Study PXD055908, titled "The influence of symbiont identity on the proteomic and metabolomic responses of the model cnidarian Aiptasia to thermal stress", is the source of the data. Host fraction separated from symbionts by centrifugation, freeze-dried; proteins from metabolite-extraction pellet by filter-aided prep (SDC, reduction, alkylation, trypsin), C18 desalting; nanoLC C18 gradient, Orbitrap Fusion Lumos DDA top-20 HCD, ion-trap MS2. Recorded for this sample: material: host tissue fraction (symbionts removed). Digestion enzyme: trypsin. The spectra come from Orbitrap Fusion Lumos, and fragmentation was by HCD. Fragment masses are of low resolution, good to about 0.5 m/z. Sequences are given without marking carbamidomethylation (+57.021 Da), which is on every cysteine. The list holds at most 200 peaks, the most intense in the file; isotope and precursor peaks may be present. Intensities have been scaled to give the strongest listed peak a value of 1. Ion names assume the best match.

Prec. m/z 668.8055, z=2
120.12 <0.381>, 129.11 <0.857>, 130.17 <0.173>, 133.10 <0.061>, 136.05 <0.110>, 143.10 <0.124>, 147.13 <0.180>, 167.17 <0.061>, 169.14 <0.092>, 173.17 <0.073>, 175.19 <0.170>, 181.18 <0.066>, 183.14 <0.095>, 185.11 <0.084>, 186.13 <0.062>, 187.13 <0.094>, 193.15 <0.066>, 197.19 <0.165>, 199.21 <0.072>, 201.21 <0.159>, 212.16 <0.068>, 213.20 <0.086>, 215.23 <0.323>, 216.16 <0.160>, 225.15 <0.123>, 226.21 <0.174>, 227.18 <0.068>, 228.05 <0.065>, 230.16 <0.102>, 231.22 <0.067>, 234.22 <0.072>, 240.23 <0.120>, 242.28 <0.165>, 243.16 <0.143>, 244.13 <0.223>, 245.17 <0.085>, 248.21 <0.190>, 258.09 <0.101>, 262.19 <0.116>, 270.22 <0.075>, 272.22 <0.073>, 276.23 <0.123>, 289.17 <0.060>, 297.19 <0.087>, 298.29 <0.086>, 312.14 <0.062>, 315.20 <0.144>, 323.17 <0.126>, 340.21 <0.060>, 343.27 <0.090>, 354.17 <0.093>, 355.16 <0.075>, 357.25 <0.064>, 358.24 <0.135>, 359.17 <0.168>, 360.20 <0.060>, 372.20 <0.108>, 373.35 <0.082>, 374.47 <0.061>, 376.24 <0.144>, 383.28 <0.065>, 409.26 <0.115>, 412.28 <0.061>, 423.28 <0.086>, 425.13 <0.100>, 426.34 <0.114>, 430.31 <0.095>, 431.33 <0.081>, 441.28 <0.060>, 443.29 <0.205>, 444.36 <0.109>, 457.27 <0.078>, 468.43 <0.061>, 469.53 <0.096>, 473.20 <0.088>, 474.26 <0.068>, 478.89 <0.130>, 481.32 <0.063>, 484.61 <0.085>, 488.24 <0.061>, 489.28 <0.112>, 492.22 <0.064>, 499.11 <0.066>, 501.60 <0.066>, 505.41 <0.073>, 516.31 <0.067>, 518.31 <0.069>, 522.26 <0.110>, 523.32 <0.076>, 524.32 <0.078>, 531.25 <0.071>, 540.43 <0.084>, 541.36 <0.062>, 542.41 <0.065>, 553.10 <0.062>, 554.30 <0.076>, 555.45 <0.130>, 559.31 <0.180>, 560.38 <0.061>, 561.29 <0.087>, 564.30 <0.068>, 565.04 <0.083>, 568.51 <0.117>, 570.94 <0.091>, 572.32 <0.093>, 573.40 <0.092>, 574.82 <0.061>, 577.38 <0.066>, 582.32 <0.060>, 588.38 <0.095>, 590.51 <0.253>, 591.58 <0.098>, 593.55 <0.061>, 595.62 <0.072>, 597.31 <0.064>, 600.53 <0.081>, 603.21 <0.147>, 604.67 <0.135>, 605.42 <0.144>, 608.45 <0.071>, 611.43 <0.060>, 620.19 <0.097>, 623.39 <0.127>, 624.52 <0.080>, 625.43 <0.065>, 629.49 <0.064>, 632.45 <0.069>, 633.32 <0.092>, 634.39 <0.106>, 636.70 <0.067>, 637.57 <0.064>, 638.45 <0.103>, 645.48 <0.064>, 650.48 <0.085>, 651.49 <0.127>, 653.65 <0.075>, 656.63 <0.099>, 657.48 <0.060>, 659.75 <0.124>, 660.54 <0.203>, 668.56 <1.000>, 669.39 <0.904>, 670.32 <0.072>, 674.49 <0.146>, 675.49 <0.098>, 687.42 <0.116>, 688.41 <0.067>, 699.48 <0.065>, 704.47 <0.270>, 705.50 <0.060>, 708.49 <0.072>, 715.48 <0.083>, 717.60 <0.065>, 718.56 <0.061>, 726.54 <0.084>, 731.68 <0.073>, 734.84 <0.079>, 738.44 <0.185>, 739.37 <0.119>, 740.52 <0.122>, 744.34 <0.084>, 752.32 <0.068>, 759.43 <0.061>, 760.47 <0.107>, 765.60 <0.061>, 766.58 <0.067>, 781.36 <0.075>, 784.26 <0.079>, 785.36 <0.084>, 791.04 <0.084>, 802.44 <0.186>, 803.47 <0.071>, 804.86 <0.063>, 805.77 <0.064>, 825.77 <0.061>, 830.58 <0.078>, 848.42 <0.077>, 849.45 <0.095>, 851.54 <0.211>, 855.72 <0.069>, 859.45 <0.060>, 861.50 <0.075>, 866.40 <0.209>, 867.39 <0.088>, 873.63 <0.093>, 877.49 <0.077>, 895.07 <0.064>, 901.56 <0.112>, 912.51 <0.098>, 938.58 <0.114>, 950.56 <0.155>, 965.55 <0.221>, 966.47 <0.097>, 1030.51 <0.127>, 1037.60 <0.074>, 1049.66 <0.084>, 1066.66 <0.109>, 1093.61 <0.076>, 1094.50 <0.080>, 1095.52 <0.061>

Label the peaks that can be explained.
mz,ion
215.23,a2
965.55,y8
866.40,y7
443.29,a4
738.44,y6
175.19,y1
623.39,y5
276.23,y2
225.15,b2-H2O
372.20,b3
966.47,y8 13C
354.17,b3-H2O
867.39,y7 13C
423.28,y3
785.36,b7
1094.50,y9
1095.52,y9 13C
582.32,b5-NH3

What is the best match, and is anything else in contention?
EIEVQDAEM(ox)TR, probability 99%